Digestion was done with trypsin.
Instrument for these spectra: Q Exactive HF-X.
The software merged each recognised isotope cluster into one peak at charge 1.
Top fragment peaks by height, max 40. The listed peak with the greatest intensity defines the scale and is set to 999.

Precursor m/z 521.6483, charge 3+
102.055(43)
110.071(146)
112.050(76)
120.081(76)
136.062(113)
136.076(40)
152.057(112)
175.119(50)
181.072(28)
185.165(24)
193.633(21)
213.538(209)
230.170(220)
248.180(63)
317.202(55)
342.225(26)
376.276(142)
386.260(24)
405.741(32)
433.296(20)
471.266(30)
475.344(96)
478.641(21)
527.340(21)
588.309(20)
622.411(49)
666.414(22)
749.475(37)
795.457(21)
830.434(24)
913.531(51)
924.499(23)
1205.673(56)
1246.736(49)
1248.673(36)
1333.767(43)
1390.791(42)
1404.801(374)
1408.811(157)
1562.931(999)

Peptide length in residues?
Its length is 9 residues.

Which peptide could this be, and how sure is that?
#1 [+229.1629]-SPLREEFVK[+229.1629]	0.99

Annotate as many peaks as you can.
mz,ion
376.276,y1
475.344,y2
622.411,y3
1246.736,y8
317.202,b1
527.340,b3
342.225,b4(2+)
471.266,b6(2+)
666.414,b4-17
795.457,b5-17
924.499,b6-17
386.260,a2
1562.931,p
102.055,immonium E
120.081,immonium F
230.170,cleaved tag

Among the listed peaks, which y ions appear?
y1, y2, y3 and y8.